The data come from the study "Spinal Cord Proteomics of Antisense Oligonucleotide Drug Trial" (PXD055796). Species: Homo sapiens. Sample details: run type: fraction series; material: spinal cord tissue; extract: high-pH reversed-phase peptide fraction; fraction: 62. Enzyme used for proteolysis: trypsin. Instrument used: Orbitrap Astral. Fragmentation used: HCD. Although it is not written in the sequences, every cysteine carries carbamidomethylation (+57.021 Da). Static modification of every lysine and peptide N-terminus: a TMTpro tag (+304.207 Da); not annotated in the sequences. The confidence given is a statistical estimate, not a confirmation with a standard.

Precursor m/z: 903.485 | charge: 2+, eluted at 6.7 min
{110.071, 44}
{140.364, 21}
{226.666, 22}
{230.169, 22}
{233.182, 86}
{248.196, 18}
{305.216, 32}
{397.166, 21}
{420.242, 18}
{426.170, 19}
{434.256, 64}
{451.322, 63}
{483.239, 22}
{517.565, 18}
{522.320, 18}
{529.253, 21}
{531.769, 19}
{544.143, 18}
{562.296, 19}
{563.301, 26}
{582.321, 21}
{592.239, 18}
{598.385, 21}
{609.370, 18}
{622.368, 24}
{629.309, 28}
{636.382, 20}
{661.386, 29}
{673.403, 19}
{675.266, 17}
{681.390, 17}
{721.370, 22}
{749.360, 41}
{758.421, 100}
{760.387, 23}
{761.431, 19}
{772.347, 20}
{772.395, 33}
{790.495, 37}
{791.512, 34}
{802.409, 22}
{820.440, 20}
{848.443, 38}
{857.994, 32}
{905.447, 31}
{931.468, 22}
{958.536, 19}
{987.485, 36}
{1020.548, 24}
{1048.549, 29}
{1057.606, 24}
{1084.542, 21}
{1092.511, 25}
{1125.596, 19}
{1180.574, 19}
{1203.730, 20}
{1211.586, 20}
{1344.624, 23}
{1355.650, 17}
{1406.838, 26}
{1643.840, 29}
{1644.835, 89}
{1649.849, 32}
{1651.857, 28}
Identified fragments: 758.421 y3; 434.256 b1; 451.322 y1; 749.360 b4; 305.216 intact tag; 1048.549 b7; 563.301 b2; 1020.548 a7; 1057.606 y6; 931.468 b6-H2O; 721.370 a4; 598.385 y2; 958.536 y5; 1355.650 b9
Candidate sequences:
1) EEGEVTVCFK - 99%
Mods: only the fixed ones
Chemical formula: C67[13C]14H130N14[15N]4O25S
Calculated monoisotopic mass: 1804.9526 Da
Bond coverage: 7 of 9
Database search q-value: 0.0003
Observed mass: 1804.955 Da
Order not fixed by the main ion series: G3-E4, T6-V7